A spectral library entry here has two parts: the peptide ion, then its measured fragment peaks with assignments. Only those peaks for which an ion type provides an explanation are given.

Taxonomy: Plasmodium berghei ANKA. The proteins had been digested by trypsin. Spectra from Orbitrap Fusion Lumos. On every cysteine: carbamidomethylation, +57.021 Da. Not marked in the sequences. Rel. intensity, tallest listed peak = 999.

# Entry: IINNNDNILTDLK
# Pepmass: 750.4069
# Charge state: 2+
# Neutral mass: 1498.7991
[199.181 999] <a2>
[227.175 441] <b2>
[260.199 358] <y2>
[476.275 279] <y4>
[589.359 724] <y5>
[1045.559 330] <y9>
[1159.598 532] <y10>
[1273.643 743] <y11>
//
Confidence: very high, 99%

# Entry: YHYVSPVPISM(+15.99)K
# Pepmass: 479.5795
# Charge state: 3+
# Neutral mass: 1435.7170
[129.102 127] <y1-H2O>
[130.086 38] <y1-NH3>
[136.076 139] <imm Y>
[147.113 121] <y1>
[183.150 200] <internal PI-CO>
[201.124 54] <internal IS>
[211.145 75] <internal PI>
[230.150 37] <y2-CH4SO>
[235.076 100] <internal SM(+15.99)>
[264.164 110] <y5-CH4SO^2>
[273.135 58] <a2>
[294.149 90] <y2>
[296.163 543] <y5^2>
[298.177 104] <internal PIS>
[301.130 578] <b2>
[317.183 277] <y3-CH4SO>
[325.651 51] <b5^2>
[365.172 135] <b6-H2O^2>
[374.177 231] <b6^2>
[381.181 522] <y3>
[400.200 42] <internal HYV>
[430.267 134] <y4-CH4SO>
[445.214 66] <internal PISM(+15.99)>
[464.194 330] <b3>
[494.265 151] <y4>
[527.320 802] <y5-CH4SO>
[563.263 162] <b4>
[573.310 48] <y5-H2O>
[591.318 999] <y5>
[622.300 111] <a5>
[632.284 837] <b5-H2O>
[650.295 795] <b5>
[729.344 42] <b6-H2O>
[747.346 89] <b6>
[846.419 55] <b7>
//
Confidence: very high, 99%

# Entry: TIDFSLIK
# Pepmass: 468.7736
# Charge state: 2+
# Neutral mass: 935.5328
[120.081 23] <imm F>
[129.102 35] <y1-H2O>
[130.087 16] <y1-NH3>
[147.113 75] <y1>
[187.145 999] <a2>
[215.140 85] <b2>
[260.198 96] <y2>
[263.104 34] <internal DF>
[332.126 152] <internal DFS-H2O>
[348.193 29] <internal FSL>
[350.136 153] <internal DFS>
[373.282 35] <y3>
[460.315 58] <y4>
[463.220 85] <internal IDFS>
[607.386 57] <y5>
[722.412 396] <y6>
//
Confidence: very high, 99%